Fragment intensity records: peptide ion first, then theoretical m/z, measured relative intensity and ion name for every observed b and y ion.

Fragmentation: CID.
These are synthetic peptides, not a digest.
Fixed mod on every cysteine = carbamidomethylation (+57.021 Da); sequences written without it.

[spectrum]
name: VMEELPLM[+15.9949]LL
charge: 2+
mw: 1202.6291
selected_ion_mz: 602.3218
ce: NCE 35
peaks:
231.116 ... 5 b2
245.186 ... 11 y2
360.159 ... 37 b3
489.201 ... 100 b4
505.305 ... 3 y4
699.338 ... 3 b6
715.442 ... 4 y6
959.458 ... 8 b8
973.527 ... 24 y8
1072.542 ... 3 b9

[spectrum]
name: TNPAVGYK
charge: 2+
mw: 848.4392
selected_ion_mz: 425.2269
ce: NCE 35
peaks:
216.098 ... 35 b2
317.682 ... 10 y6++
367.198 ... 4 y3
466.266 ... 2 y4
483.256 ... 1 b5
634.356 ... 100 y6

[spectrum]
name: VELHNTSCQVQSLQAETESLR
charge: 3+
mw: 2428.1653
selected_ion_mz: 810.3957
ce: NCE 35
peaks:
288.203 ... 4 y2
297.156 ... 2 b5++
342.202 ... 2 b3
367.688 ... 2 y6++
375.235 ... 25 y3
391.196 ... 1 b7++
467.235 ... 5 y8++
471.211 ... 2 b8++
479.261 ... 5 b4
504.278 ... 19 y4
523.777 ... 3 y9++
535.240 ... 31 b9++
567.293 ... 7 y10++
584.774 ... 30 b10++
593.304 ... 8 b5
605.325 ... 52 y5
631.323 ... 12 y11++
648.804 ... 42 b11++
680.857 ... 12 y12++
692.320 ... 32 b12++
694.352 ... 9 b6
734.368 ... 69 y6
744.886 ... 8 y13++
748.862 ... 21 b13++
781.384 ... 13 b7
805.405 ... 27 y7
824.902 ... 3 y14++
848.410 ... 47 b15++
868.418 ... 4 y15++
912.931 ... 29 b16++
918.941 ... 2 y16++
933.464 ... 100 y8
941.415 ... 8 b8
963.455 ... 20 b17++
975.963 ... 2 y17++
1027.976 ... 32 b18++
1044.492 ... 3 y18++
1046.548 ... 25 y9
1069.473 ... 20 b9
1071.492 ... 15 b19++
1101.034 ... 3 y19++
1128.034 ... 15 b20++
1133.580 ... 39 y10
1168.542 ... 27 b10
1261.638 ... 24 y11
1296.600 ... 10 b11
1360.707 ... 3 y12
1383.632 ... 3 b12
1496.716 ... 4 b13

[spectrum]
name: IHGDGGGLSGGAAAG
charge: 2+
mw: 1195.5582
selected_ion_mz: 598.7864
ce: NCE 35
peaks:
218.114 ... 4 y3
251.150 ... 2 b2
346.172 ... 2 y5
397.693 ... 4 b9++
403.194 ... 5 y6
423.199 ... 3 b4
454.715 ... 4 b11++
480.220 ... 3 b5
490.226 ... 43 y7
525.752 ... 92 b13++
537.242 ... 4 b6
561.270 ... 100 b14++
707.347 ... 22 b8
717.353 ... 1 y10
774.374 ... 2 y11
794.379 ... 14 b9
851.401 ... 5 b10
908.422 ... 5 b11
946.422 ... 2 y13
979.459 ... 25 b12
1050.496 ... 22 b13

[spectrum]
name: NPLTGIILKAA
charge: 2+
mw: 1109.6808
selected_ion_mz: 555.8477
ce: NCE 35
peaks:
161.092 ... 3 y2
212.103 ... 4 b2
289.187 ... 14 y3
325.187 ... 11 b3
402.271 ... 13 y4
426.235 ... 18 b4
450.300 ... 6 y9++
475.805 ... 31 b9++
483.256 ... 6 b5
498.826 ... 23 y10++
511.324 ... 100 b10++
515.355 ... 16 y5
596.340 ... 16 b6
628.439 ... 6 y6
685.461 ... 34 y7
709.424 ... 21 b7
786.508 ... 26 y8
822.508 ... 49 b8
899.592 ... 6 y9
950.603 ... 28 b9
1021.640 ... 3 b10

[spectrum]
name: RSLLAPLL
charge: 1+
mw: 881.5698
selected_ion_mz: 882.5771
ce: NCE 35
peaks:
342.239 ... 33 y3
357.224 ... 13 b3
413.276 ... 9 y4
470.309 ... 32 b4
526.360 ... 3 y5
541.346 ... 71 b5
638.398 ... 20 b6
639.444 ... 6 y6
726.476 ... 2 y7
751.482 ... 100 b7

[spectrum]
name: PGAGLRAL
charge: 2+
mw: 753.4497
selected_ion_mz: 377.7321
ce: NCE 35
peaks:
132.102 ... 3 y1
155.081 ... 35 b2
203.139 ... 2 y2
226.119 ... 23 b3
276.666 ... 9 b6++
283.140 ... 7 b4
300.695 ... 2 y6++
312.185 ... 17 b7++
359.240 ... 18 y3
396.224 ... 5 b5
472.324 ... 12 y4
529.346 ... 51 y5
552.325 ... 2 b6
600.383 ... 67 y6
623.362 ... 3 b7
657.404 ... 100 y7

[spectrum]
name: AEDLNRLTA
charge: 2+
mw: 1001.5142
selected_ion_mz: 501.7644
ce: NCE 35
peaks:
191.103 ... 15 y2
201.087 ... 12 b2
304.187 ... 3 y3
316.114 ... 10 b3
401.725 ... 2 y7++
406.717 ... 4 b7++
429.198 ... 7 b4
457.241 ... 100 b8++
460.288 ... 6 y4
466.246 ... 3 y8++
543.241 ... 2 b5
574.331 ... 15 y5
687.415 ... 7 y6
699.342 ... 8 b6
802.442 ... 28 y7
812.426 ... 37 b7
913.474 ... 2 b8

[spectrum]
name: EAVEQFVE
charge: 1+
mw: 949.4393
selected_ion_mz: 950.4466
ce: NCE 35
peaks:
429.198 ... 2 b4
522.256 ... 5 y4
557.257 ... 9 b5
651.298 ... 3 y5
704.325 ... 47 b6
750.367 ... 3 y6
803.393 ... 100 b7

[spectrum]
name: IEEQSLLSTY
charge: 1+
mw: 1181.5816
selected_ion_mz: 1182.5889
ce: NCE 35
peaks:
372.177 ... 5 b3
500.235 ... 7 b4
587.267 ... 12 b5
596.329 ... 2 y5
683.361 ... 10 y6
700.351 ... 63 b6
811.420 ... 5 y7
813.435 ... 100 b7
900.467 ... 27 b8
940.462 ... 7 y8
1001.515 ... 43 b9

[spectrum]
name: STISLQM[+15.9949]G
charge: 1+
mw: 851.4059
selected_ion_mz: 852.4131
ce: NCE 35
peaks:
302.171 ... 1 b3
351.133 ... 74 y3
389.203 ... 8 b4
464.217 ... 35 y4
502.287 ... 19 b5
551.249 ... 100 y5
630.346 ... 50 b6
664.333 ... 60 y6
765.381 ... 2 y7
777.381 ... 93 b7

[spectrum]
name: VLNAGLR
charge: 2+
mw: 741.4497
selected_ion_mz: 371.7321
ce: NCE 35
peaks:
175.119 ... 1 y1
213.160 ... 37 b2
265.656 ... 5 y5++
288.203 ... 1 y2
322.198 ... 2 y6++
327.203 ... 9 b3
345.224 ... 12 y3
398.240 ... 7 b4
416.262 ... 11 y4
530.305 ... 100 y5
643.389 ... 5 y6